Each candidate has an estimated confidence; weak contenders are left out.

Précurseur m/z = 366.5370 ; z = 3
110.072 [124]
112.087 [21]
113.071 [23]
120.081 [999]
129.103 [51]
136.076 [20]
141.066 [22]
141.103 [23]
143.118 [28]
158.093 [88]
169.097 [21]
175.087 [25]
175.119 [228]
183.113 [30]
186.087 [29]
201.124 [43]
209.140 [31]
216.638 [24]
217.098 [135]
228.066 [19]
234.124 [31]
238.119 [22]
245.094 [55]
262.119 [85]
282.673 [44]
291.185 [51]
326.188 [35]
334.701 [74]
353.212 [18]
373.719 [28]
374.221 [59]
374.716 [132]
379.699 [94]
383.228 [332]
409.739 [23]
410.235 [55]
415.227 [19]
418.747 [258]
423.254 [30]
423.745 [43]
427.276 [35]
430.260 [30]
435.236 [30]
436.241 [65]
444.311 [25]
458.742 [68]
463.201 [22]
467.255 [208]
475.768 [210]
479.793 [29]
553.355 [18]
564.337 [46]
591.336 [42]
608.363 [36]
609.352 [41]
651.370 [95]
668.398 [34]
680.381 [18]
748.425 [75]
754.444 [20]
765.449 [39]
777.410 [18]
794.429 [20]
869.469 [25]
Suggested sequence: FNAPSHIRR (99%)
Modified residues: none
Chemical formula: C48H76N18O12
Cleavages seen: 6 of 8
Protein match: Large ribosomal subunit protein uL24 (RPL26, P61254)
Organism: Homo sapiens
What each peak is: Imm-F (120.08), y6^2+ (383.23), y7^2+ (418.75), y1 (175.12), y8^2+ (475.77), y8-17^2+ (467.26), y6-17^2+ (374.72), Imm-H (110.07), y5-17 (651.37), y1-17 (158.09), b2 (262.12), y6-17 (748.43), y5^2+ (334.70), y6-18^2+ (374.22), b2-17 (245.09), y7-17^2+ (410.24), y4^2+ (291.19), y4-17 (564.34), y4-17^2+ (282.67), internal PSHIR (591.34), y6 (765.45), y3-17 (427.28), y5-17^2+ (326.19), y5 (668.40), a2 (234.12), internal PSHI (435.24), internal NA (186.09), y7-18^2+ (409.74), internal AP-28 (141.10), Imm-R-17 (112.09), internal AP (169.10)

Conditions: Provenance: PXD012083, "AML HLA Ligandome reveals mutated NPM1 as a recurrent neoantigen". The sample originates from Homo sapiens. Peptides analyzed as is, no protease digest. Fragmented by HCD.